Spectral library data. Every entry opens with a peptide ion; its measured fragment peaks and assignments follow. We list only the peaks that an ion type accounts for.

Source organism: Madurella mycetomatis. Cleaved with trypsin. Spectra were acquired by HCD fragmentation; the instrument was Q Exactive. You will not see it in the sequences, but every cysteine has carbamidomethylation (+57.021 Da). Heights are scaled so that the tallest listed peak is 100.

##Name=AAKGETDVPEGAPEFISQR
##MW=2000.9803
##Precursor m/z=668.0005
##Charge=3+
      mass      I (%)      label
================================
   175.119         22         y1
   284.124         39 internal-PEG
   355.160         13 internal-PEGA
   373.181          8     y3-NH3
   374.171         17 internal-PEF
   390.210         17         y3
   438.734         10       y7^2
   457.244          5         b5
   487.257          4 internal-PEFI
   503.296         11         y4
   650.363         49         y5
   673.315         21         b7
   779.405         28         y6
   876.458        100         y7
   947.489          6         y8
  1004.519         23         y9
  1133.559         15        y10
  1230.611         10        y11
$$$$
Match probability: 0.99

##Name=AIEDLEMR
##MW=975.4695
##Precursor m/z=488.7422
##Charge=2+
      mass      I (%)      label
================================
   157.133        100         a2
   158.092         26     y1-NH3
   175.119         66         y1
   185.128         15         b2
   201.123         41 internal-DL-CO
   215.139         15 internal-IE-CO
   227.066          9 internal-ED-H2O
   229.117          8 internal-DL
   243.133         10 internal-IE
   245.076         16 internal-ED
   289.132         14     y2-NH3
   306.159         49         y2
   340.152          9 internal-IED-H2O
   358.160         13 internal-IED
   435.205         10         y3
   548.289         55         y4
   663.313         31         y5
   774.347         22     y6-H2O
   792.358         93         y6
$$$$
Match probability: 0.99

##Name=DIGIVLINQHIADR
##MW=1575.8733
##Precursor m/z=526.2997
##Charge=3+
      mass      I (%)      label
================================
   175.119         21         y1
   201.123        100         a2
   229.117         21         b2
   270.181         20 internal-GIV
   286.140         18         b3
   361.183         17         y3
   380.167          7 internal-NQH
   383.267          7 internal-IGIV
   474.265         11         y4
   493.251          7 internal-INQH
   611.323         17         y5
   739.383         11         y6
   853.430         26         y7
   966.519         19         y8
  1079.590         10         y9
$$$$
Match probability: 0.99

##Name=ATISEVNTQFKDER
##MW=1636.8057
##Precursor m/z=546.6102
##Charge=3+
      mass      I (%)      label
================================
   145.097         18         a2
   155.081          6     b2-H2O
   158.093          5     y1-NH3
   173.092         14         b2
   173.129          4 internal-IS-CO
   175.119         30         y1
   183.113         15 internal-IS-H2O
   187.144         22 internal-TI-CO
   189.087         26 internal-SE-CO
   197.128          5 internal-TI-H2O
   199.071          6 internal-SE-H2O
   201.123         15 internal-IS
   214.119          9 internal-VN
   215.139          5 internal-TI
   216.098          6 internal-NT
   217.082         47 internal-SE
   268.165          7     b3-H2O
   304.161        100         y2
   316.152          4 internal-SEV
   419.190         10         y3
   519.258          7       y8^2
   559.789          4   y9-H2O^2
   568.793          5       y9^2
   677.331          6     y5-NH3
   694.353         31         y5
   732.361          9      b13^2
   805.388         12     y6-NH3
   822.411         20         y6
   923.462         28         y7
  1020.471         21     y8-NH3
  1037.502         36         y8
  1119.544          5     y9-NH3
  1136.559         12         y9
$$$$
Match probability: 0.99

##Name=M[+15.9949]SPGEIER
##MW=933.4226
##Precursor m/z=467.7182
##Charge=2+
      mass      I (%)      label
================================
   175.119        100         y1
   207.080         45         a2
   284.124         20 internal-PGE
   350.685         29       y6^2
   417.247         30         y3
   546.292         58         y4
   603.311         53         y5
   700.363         99         y6
$$$$
Match probability: 0.98